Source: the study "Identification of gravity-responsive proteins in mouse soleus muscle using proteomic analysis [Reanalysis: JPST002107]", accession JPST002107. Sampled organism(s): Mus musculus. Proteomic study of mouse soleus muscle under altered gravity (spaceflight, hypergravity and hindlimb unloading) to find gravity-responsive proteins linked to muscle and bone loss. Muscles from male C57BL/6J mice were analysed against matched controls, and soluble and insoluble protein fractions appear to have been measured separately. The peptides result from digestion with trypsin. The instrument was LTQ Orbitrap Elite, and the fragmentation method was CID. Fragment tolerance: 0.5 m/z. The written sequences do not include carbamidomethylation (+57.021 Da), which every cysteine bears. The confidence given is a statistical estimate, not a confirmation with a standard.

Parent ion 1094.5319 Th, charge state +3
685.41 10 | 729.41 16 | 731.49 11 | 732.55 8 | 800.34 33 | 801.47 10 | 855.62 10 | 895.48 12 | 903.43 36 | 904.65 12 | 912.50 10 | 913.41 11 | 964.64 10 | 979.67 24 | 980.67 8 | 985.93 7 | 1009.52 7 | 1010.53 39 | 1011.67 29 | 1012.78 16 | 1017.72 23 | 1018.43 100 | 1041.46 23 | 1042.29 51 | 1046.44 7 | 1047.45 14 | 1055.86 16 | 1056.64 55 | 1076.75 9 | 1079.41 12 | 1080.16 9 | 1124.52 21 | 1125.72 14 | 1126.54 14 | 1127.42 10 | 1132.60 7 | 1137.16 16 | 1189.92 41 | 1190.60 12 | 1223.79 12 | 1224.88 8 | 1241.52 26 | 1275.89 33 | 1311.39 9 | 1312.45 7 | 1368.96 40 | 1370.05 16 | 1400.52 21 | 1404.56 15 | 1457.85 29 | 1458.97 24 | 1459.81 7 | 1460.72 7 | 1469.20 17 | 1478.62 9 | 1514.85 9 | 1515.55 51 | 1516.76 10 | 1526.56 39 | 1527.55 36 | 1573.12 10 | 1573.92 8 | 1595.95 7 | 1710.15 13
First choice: TKPFAWGDGNHTLFHN[+0.9840]PHVNPLPTGYEHP
Chance of being right: 0.45
Alternatives: TKPFAWGDGNHTLFHNPHVNPLPTGYEHP at M+1 (0.25); TKPFAWGDGN[+0.9840]HTLFHNPHVNPLPTGYEHP (0.15)
Protein: Cytochrome c oxidase subunit 6A2, mitochondrial (Cox6a2, P43023)
Assigned peaks (best match): y(13)++ (729.41) | b(6) (731.49) | y(7) (800.34) | y(7) 13C (801.47) | y(15)++ or b(15)++ (855.62) | y(8)-H2O (895.48) | b(8) (903.43) | y(8) (913.41) | y(9) (1010.53) | y(9) 13C (1011.67) | y(27)+++ (1018.43) | a(10) (1046.44) | b(19)++ (1079.41) | y(10) (1124.52) | y(10) 13C (1125.72) | y(21)++ (1189.92) | b(22)++ (1241.52) | y(23)++ (1275.89) | y(24)++ or b(25)++ (1368.96) | y(25)++ (1404.56) | y(13) (1457.85) | y(13) 13C (1458.97) | y(26)-H2O++ (1469.20) | y(26)++ (1478.62) | b(27)++ (1515.55) | y(27)++ (1526.56)